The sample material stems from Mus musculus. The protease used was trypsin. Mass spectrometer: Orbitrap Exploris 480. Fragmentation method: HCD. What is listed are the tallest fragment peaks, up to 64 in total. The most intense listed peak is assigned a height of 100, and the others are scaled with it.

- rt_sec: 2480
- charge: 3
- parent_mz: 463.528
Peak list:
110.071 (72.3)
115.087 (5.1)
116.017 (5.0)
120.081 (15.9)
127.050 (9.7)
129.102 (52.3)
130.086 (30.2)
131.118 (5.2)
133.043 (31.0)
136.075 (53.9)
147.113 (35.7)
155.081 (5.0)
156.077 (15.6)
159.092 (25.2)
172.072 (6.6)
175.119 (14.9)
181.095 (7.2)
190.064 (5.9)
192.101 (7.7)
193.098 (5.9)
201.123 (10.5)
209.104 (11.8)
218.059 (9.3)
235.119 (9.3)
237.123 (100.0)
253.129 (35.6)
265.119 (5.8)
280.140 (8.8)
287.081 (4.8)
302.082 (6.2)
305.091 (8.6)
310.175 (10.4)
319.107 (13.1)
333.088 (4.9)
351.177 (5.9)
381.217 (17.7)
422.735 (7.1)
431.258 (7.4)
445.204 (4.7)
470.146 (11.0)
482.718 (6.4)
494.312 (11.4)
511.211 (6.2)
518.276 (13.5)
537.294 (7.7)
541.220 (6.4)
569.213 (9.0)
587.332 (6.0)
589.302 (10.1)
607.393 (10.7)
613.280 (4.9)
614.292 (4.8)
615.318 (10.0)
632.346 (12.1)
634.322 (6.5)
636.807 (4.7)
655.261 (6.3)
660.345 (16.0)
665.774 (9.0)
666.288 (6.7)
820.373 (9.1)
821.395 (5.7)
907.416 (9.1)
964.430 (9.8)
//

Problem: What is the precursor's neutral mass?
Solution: Multiplying (m/z − 1.00728) by 3 gives a neutral mass of 1387.562 Da.

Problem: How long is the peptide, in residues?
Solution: Length: 12 residues.

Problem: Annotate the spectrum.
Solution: y1 at 147.113, y2 at 310.175, y3 at 381.217, y4 at 518.276, y5 at 589.302, y6 at 660.345, y7 at 820.373, y8 at 907.416, y9 at 964.430, y9^2+ at 482.718, b2 at 265.119, b5 at 569.213, y1-H2O at 129.102, y1-NH3 at 130.086, y8-H2O^2+ at 445.204, a2 at 237.123, int. C[+57.0215]G-CO at 190.064, int. AH at 209.104, int. C[+57.0215]G at 218.059, int. AAH at 280.140, int. C[+57.0215]GS-H2O at 287.081, int. C[+57.0215]GS at 305.091, int. SC[+57.0215]A at 319.107, int. AAHA at 351.177, immonium H at 110.071, immonium C(cam) at 133.043, immonium Y at 136.075

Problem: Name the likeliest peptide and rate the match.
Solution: TYC[+57.0215]GSC[+57.0215]AAHAYK
Chance of being right: 99%

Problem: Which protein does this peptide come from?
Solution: Protein MEMO1 (Memo1, Q91VH6), residues 53 to 64.

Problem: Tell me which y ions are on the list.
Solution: y1, y2, y3, y4, y5, y6, y7, y8 and y9.